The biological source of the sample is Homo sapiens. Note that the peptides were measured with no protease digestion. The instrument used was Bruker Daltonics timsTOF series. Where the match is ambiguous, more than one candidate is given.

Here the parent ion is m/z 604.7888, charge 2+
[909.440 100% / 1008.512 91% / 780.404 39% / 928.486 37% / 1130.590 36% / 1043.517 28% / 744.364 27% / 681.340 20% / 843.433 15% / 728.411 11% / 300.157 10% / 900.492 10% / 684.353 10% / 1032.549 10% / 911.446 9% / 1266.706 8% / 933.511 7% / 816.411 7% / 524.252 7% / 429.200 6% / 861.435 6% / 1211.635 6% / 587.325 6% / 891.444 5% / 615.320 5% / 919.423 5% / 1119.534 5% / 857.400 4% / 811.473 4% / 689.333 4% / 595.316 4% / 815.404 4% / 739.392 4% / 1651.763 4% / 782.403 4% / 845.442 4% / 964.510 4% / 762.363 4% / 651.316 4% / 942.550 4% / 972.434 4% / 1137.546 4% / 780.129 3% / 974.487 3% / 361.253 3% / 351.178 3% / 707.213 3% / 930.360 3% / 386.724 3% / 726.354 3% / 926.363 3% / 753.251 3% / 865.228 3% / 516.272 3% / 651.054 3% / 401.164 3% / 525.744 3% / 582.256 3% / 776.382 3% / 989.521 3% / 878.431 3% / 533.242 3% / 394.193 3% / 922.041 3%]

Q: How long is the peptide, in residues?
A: It contains 10 residues.

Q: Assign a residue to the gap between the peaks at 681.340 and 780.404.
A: Difference 99.064, in line with valine (V) (residue mass 99.068).

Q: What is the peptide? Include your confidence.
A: AEVEVRMIDF
Probability: 90%

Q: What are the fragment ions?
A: 300.157 is b3 | 394.193 is y3 | 429.200 is b4 | 681.340 is y5 | 684.353 is b6 | 780.404 is y6 | 815.404 is b7 | 891.444 is y7-H2O | 900.492 is a8 | 909.440 is y7 | 911.446 is b8-NH3 | 928.486 is b8 | 1008.512 is y8 | 1043.517 is b9 | 1119.534 is y9-H2O | 1137.546 is y9

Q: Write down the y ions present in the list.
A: y3, y5, y6, y7, y8 and y9.